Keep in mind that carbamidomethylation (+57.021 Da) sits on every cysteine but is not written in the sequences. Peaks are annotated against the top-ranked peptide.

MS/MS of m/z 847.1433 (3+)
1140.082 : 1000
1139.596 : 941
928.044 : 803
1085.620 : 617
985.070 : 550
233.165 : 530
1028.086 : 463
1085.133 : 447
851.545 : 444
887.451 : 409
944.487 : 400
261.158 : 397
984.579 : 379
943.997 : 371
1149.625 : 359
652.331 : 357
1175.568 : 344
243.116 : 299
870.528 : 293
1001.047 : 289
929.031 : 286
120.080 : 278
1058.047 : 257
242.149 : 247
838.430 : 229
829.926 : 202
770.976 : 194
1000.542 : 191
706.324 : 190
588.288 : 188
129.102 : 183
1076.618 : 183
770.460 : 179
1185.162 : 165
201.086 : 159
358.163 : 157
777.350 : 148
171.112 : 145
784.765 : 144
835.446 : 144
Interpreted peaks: 120.080 [immonium F], 171.112 [b2], 242.149 [b3], 770.460 [y13(2+)], 851.545 [y7], 870.528 [y15(2+)], 928.044 [y16(2+)], 984.579 [y17(2+)], 1028.086 [y18(2+)], 1076.618 [y19-NH3(2+)], 1085.133 [y19(2+)], 1149.625 [y20(2+)], 1185.162 [y21(2+)]
Putative peptide: GLAENSLDSLVFESLIPKPILQR (0.90)
Calculated monoisotopic mass: 2538.4057 Da | Intensity explained: 32% | Bond coverage: 9 of 22 | Measured neutral mass: 2538.408 Da | Order taken from the database: G1-L2, S9-L10, V11-I16, P17-R23

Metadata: Recorded for this sample: run type: standard. Fragmentation used: HCD. The peptides are synthetic standards.